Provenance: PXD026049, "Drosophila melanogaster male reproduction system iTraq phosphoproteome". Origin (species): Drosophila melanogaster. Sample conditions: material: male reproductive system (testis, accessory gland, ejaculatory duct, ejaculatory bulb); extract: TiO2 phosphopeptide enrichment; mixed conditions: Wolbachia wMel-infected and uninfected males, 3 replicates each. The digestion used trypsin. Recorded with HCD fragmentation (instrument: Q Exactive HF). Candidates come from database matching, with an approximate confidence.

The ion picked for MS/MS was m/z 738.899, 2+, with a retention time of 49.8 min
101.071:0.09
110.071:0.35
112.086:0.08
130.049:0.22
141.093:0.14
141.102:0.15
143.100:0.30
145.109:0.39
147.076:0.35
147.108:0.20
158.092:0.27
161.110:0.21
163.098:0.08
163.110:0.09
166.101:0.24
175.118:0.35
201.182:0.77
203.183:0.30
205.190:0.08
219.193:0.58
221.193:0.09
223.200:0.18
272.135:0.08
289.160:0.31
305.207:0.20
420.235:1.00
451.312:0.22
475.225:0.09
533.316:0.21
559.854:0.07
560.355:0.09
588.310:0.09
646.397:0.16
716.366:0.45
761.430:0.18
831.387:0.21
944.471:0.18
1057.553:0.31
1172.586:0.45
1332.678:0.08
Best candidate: [+304.2054]-DLLDQIGEGGR (high)
Modifications: an iTRAQ 8-plex tag on the N-terminus
Calculated monoisotopic mass: 1475.7887 Da
Matched intensity: 41%
Precursor neutral mass: 1475.783 Da
Residues whose order the peaks leave open: G7-E8
Assignments:
101.071 → imm Q
112.086 → imm R-NH3
158.092 → y1-NH3
175.118 → y1
272.135 → y3-NH3
289.160 → y3
420.235 → b1
475.225 → y5
533.316 → b2
588.310 → y6
646.397 → b3
716.366 → y7
761.430 → b4
831.387 → y8
944.471 → y9
1057.553 → y10